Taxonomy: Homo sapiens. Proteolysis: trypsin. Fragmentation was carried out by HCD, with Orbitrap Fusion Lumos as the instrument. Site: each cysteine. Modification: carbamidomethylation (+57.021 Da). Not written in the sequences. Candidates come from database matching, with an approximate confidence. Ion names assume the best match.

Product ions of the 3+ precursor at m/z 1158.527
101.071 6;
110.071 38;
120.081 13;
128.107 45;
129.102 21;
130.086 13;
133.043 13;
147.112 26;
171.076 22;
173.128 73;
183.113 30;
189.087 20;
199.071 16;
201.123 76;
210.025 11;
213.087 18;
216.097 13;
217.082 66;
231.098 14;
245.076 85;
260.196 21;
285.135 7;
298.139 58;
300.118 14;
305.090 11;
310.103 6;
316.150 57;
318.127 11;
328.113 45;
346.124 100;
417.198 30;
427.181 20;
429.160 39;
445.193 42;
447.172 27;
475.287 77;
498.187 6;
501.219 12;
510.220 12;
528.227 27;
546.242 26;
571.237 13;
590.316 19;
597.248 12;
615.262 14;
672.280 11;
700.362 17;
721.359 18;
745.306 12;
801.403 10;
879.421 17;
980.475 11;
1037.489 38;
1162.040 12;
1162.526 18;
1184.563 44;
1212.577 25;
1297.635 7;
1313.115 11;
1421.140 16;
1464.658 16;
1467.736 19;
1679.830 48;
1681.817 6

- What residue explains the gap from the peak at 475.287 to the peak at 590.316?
  The residue matching the gap of 115.029 is aspartate (D), residue mass 115.027.

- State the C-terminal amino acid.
  Lysine (K)

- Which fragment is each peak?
  101.071 -> immonium Q, 110.071 -> immonium H, 120.081 -> immonium F, 129.102 -> y1-H2O, 130.086 -> y1-NH3, 133.043 -> immonium C(cam), 147.112 -> y1, 171.076 -> internal TS-H2O, 173.128 -> a2, 183.113 -> b2-H2O, 189.087 -> internal TS, 199.071 -> internal TD-H2O, 201.123 -> b2, 213.087 -> internal PD, 216.097 -> internal SQ, 217.082 -> internal TD, 231.098 -> internal ET, 245.076 -> internal DE, 260.196 -> y2, 285.135 -> internal FH, 298.139 -> b3-H2O, 300.118 -> internal ETS-H2O, 305.090 -> internal SGC, 316.150 -> b3, 318.127 -> internal ETS, 328.113 -> internal TDE-H2O, 346.124 -> internal TDE, 417.198 -> a4, 427.181 -> b4-H2O, 445.193 -> b4, 447.172 -> internal TDET, 475.287 -> y4, 528.227 -> b5-H2O, 546.242 -> b5, 590.316 -> y5, 615.262 -> b6-H2O, 672.280 -> b7-H2O, 721.359 -> y6, 879.421 -> y8, 980.475 -> y9, 1037.489 -> y10, 1162.040 -> y21²⁺, 1184.563 -> y11, 1212.577 -> y22²⁺, 1297.635 -> y12, 1421.140 -> y26²⁺, 1464.658 -> y27²⁺, 1467.736 -> y14, 1679.830 -> y16

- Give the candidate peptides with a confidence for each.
  VTDETSGCSLTCAQFHPDGLIFGTGTMDSQIK
Estimated confidence: confident, 99%
Other contenders: none found

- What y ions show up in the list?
  y1, y2, y4, y5, y6, y8, y9, y10, y11, y12, y14, y16, y21, y22, y26 and y27.

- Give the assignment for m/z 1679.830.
  It is y16 at m/z 1679.830: the last 16 residues (PDGLIFGTGTMDSQIK), charge 1+.

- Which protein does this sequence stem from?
  Pre-mRNA-processing factor 19 (PRPF19, Q9UMS4), residues 344 to 375.